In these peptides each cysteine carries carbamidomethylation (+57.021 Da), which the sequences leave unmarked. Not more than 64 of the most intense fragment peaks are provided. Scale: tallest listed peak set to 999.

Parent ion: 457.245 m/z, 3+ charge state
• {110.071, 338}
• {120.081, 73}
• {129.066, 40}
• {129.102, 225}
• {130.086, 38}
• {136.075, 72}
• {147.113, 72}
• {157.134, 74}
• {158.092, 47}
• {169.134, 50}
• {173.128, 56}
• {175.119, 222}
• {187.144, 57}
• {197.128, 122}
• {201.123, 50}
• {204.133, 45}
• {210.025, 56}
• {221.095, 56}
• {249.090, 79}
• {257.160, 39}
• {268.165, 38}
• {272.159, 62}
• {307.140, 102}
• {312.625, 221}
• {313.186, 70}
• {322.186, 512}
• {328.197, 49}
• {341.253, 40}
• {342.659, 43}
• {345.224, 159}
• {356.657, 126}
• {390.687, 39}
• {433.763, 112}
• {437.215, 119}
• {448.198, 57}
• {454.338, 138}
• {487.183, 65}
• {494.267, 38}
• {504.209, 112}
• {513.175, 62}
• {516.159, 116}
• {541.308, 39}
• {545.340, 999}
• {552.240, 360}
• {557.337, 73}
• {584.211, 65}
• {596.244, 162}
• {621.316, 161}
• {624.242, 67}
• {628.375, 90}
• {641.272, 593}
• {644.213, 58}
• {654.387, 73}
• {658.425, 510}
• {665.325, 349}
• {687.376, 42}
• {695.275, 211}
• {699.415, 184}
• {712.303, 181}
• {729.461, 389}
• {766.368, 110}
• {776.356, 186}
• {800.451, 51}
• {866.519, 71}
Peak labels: y1 +R = 175.119, y3 +AV = 345.224, y5 +SI = 545.340, y6 +I = 658.425, y7 +A = 729.461, y8 +H = 866.519, y8 2+ = 433.763, y11 2+ +DME = 621.316, b4 = 504.209, b5 +H = 641.272, b6 +A = 712.303, b6 2+ = 356.657, y1-NH3 = 158.092, y2-NH3 = 257.160, y3-NH3 = 328.197, b4-NH3 = 487.183, b5-NH3 = 624.242, b5-NH3 2+ = 312.625, b6-NH3 = 695.275, b8-NH3 2+ = 448.198, int IS-CO = 173.128, int IS = 201.123, int AIS = 272.159, int HAI = 322.186, int DMEH = 513.175, H immonium = 110.071
Putative IDs:
1. KDMEHAISIAVR (very strong)
Modifications: none | Monoisotopic mass: 1368.7184 Da | Protein match: Carbohydrate kinase PfkB domain-containing protein (SMACR_00402, A0A8S8ZP86) | Neutral mass: 1368.713 Da | Order taken from the database: D2-E4, S8-I9, A10-V11

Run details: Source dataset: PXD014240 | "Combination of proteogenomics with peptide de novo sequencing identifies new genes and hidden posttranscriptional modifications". The specimen is from Sordaria macrospora. Sample conditions: strain: R19027 (wild type); genotype: wild type; genome: PRJNA391581; material: mycelium; time: 7 days; medium: BMM liquid medium; method: trypsin digestion, pH 8. Digest: trypsin.